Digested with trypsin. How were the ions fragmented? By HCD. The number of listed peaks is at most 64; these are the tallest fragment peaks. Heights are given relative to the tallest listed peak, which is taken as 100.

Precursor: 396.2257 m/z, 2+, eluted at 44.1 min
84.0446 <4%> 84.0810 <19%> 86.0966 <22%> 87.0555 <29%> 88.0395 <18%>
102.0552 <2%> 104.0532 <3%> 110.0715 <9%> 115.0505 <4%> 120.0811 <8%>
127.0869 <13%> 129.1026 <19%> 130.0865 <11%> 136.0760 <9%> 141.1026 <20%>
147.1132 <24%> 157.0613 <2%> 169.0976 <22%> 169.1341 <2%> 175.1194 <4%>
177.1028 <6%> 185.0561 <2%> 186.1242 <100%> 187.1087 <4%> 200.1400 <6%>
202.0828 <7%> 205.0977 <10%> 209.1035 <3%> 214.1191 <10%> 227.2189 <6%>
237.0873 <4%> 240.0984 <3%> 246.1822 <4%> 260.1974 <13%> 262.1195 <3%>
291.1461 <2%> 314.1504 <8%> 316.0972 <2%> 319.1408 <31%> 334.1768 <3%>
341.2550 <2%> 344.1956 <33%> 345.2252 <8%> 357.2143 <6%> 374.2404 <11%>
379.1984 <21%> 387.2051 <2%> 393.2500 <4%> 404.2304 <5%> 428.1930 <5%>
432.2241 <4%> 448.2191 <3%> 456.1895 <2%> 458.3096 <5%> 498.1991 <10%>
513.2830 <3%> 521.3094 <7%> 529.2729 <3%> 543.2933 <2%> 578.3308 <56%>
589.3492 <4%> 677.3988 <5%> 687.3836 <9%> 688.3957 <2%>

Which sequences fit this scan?
NVGFNIK
Confidence in the match: 0.99
Runners-up: n/a

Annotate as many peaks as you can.
| m/z | ion |
|---|---|
| 84.0810 | imm(K-NH3) |
| 86.0966 | imm(L/I) |
| 87.0555 | a1+ |
| 120.0811 | imm(F) |
| 129.1026 | y1-H2O+ |
| 130.0865 | y1-NH3+ |
| 147.1132 | y1+ |
| 177.1028 | internal-GF-CO |
| 186.1242 | a2+ |
| 205.0977 | internal-GF |
| 214.1191 | b2+ |
| 260.1974 | y2+ |
| 262.1195 | internal-FN |
| 319.1408 | internal-GFN |
| 357.2143 | y3-NH3+ |
| 374.2404 | y3+ |
| 432.2241 | internal-GFNI |
| 521.3094 | y4+ |
| 578.3308 | y5+ |
| 677.3988 | y6+ |

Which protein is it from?
Elongation factor 1-alpha (eef1a1l3, Q7ZWA1), residues 332 to 338.